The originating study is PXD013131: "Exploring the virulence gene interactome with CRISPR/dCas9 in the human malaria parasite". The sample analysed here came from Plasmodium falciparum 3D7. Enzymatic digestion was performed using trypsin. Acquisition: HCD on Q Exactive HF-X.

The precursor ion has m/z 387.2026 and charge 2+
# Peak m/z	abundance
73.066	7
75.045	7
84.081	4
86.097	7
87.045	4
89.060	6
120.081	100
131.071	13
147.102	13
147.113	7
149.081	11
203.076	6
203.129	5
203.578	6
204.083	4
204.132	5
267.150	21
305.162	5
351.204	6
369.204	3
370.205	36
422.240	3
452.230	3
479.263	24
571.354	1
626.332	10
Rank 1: FFGAGFK (prob. 0.99)
Modified residues: none; Precursor mass error: -0.2 ppm; Bond coverage: 5 of 6; Order not fixed by the main ion series: G5-F6
Peaks accounted for: [(120.081, "imm(F)"), (479.263, "y5"), (267.150, "a2"), (626.332, "y6"), (147.113, "y1"), (351.204, "y3"), (84.081, "imm(K-NH3)"), (422.240, "y4")]